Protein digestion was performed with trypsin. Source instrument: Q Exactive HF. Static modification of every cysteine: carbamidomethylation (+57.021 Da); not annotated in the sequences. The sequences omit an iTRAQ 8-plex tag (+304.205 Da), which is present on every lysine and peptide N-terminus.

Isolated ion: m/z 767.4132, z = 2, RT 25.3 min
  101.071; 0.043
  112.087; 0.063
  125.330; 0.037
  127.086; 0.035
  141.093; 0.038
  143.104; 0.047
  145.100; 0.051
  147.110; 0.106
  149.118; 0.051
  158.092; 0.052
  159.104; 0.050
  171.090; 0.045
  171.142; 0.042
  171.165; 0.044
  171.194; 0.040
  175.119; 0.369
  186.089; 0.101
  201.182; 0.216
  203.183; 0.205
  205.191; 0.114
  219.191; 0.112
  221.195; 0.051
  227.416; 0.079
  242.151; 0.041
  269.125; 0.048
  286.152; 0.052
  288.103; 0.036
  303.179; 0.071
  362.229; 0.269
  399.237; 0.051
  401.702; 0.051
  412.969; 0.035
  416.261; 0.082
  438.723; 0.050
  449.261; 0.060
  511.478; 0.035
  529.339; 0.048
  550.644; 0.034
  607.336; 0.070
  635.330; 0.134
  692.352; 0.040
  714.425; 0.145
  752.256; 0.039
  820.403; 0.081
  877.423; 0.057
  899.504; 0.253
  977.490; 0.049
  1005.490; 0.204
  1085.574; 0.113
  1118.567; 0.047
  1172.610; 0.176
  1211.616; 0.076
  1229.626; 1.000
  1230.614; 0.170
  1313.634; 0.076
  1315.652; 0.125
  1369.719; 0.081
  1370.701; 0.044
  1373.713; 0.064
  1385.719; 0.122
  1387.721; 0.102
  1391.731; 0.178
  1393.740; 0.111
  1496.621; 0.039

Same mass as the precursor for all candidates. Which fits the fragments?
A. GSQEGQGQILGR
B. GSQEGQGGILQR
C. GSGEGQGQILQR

C
The b and y ions that match come to 5 for A, 10 for B and 16 for C.

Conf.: confident
Identified fragments: {"y1 +R": 175.119, "y2 +Q": 303.179, "y3 +L": 416.261, "y4 +I": 529.339, "y6 +GQ": 714.425, "y8 +GQ": 899.504, "y10 +GE": 1085.574, "y11 +S": 1172.610, "b1 +G": 362.229, "b2 +S": 449.261, "b4 +GE": 635.330, "b5 +G": 692.352, "b6 +Q": 820.403, "b7 +G": 877.423, "b8 +Q": 1005.490, "b9 +I": 1118.567, "y1-NH3": 158.092, "y2-NH3": 286.152, "y3-NH3": 399.237, "a4": 607.336, "a8": 977.490, "imm. Q": 101.071, "imm. R-NH3": 112.087}